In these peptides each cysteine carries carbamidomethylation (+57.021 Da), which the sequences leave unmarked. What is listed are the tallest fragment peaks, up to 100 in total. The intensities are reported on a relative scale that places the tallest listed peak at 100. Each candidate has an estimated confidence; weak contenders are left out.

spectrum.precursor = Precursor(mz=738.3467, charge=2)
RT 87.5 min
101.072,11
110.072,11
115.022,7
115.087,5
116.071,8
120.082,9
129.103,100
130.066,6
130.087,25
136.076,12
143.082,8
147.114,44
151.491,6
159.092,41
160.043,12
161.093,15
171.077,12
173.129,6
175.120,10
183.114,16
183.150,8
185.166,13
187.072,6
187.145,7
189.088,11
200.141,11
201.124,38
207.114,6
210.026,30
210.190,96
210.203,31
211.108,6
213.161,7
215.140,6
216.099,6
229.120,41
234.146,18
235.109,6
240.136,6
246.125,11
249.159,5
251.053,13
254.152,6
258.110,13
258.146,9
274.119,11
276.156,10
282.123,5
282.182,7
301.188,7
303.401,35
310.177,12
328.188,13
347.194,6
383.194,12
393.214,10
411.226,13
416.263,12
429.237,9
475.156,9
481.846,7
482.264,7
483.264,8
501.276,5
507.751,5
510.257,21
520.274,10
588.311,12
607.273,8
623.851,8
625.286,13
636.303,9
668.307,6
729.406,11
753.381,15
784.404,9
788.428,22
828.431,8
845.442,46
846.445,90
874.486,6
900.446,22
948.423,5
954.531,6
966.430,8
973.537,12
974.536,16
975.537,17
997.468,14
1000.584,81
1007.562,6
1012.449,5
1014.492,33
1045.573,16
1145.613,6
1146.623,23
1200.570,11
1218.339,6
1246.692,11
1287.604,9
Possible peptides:
1) TSSWNFKDYAEK (prob. 0.99)
Mods: none
Mass error: +4.1 ppm
Share of listed intensity explained: 30%
Bonds covered: 10 of 11
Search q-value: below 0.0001
Source protein: Lysosomal Pro-X carboxypeptidase (38C.55, Q9VIM0)
Location: 369-380
Protein's organism: Drosophila melanogaster
Observed mass: 1474.679 Da
Order not fixed by the main ion series: T1-S2
Identified fragments: 120.082: immonium F, 129.103: y1-H2O, 130.087: y1-NH3, 136.076: immonium Y, 147.114: y1, 159.092: immonium W, 161.093: a2, 171.077: b2-H2O, 189.088: b2, 258.110: b3-H2O, 258.146: y2-H2O, 276.156: y2, 347.194: y3, 507.751: y8++, 510.257: y4, 607.273: y5-H2O, 625.286: y5, 753.381: y6, 900.446: y7, 948.423: b8-H2O, 966.430: b8, 997.468: y8-NH3, 1014.492: y8, 1200.570: y9, 1287.604: y10

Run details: Sample from Drosophila melanogaster. Proteins were subjected to digestion with trypsin. How were the ions fragmented? By HCD.